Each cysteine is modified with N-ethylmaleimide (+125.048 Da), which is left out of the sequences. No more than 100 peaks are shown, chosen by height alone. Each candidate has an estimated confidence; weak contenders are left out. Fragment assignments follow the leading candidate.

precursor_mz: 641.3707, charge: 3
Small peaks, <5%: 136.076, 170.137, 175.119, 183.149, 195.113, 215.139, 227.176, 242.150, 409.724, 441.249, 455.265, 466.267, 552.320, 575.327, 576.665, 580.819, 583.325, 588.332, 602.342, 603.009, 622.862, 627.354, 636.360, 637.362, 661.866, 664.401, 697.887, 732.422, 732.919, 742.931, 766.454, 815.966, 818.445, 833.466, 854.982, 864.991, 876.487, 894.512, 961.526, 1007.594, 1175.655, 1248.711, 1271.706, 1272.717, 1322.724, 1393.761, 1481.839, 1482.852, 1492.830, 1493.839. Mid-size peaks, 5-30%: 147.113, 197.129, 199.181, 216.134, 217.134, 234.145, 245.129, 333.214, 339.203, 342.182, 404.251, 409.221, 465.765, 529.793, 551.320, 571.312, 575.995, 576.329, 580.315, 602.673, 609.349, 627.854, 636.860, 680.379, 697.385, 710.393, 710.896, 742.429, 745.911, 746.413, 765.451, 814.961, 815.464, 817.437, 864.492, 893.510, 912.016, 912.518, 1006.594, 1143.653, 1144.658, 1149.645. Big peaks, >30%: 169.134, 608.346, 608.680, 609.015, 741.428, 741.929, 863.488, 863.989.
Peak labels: y1 at 147.113 | y2 at 234.145 | y3 at 333.214 | y4 at 404.251 | y5 at 551.320 | y6 at 664.401 | y7 at 765.451 | y8 at 893.510 | y9 at 1006.594 | y10 at 1143.653 | y11 at 1271.706 | y11(2+) at 636.360 | y13 at 1481.839 | y13(2+) at 741.428 | y14(2+) at 814.961 | y15(2+) at 863.488 | y15(3+) at 575.995 | y16(2+) at 912.016 | y16(3+) at 608.346 | b2 at 197.129 | b4 at 441.249 | y2-H2O at 216.134 | y8-NH3 at 876.487 | y11-H2O(2+) at 627.354 | y13-H2O(2+) at 732.422 | y13-NH3(2+) at 732.919 | y15-NH3(2+) at 854.982 | a2 at 169.134 | int. PP at 195.113 | int. TI at 215.139 | int. PF-CO at 217.134 | int. IQ at 242.150 | int. PF at 245.129 | int. PIQ at 339.203 | int. PPF at 342.182 | int. PFPI at 455.265 | int. PPFPI at 552.320 | int. PFPIQ at 583.325 | int. PPFPIQ at 680.379 | a2+i at 170.137 | y15(3+)+i at 576.329 | y15(3+)+2i at 576.665 | y16(3+)+i at 608.680 | y16(3+)+2i at 609.015 | y16(3+)+3i at 609.349 | y13(2+)+i at 741.929 | y13(2+)+2i at 742.429 | y13(2+)+3i at 742.931 | y7+i at 766.454 | y14(2+)+i at 815.464 | y14(2+)+2i at 815.966 | y15(2+)+i at 863.989 | y15(2+)+2i at 864.492 | y15(2+)+3i at 864.991 | y8+i at 894.512 | y16(2+)+i at 912.518 | y9+i at 1007.594 | y10+i at 1144.658 | y11+i at 1272.717 | y13+i at 1482.852
First choice: VPPFPIQHLQTIFAVSK
Conf.: very high, 99%
Modified residues: none; Theoretical neutral mass: 1921.0826 Da; Matched intensity: 83%; Bond coverage: 15 of 16; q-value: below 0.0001; Taxon: Drosophila melanogaster; Residues whose order the peaks leave open: P5-I6

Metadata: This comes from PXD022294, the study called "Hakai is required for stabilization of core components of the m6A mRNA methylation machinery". The sample was prepared from Drosophila melanogaster. Sample details: strain: S2R+; material: cells; genotype: control knockdown (lacZ dsRNA). Protein digestion was performed with trypsin. The mass spectrometer used was Q Exactive Plus, with HCD as the fragmentation method.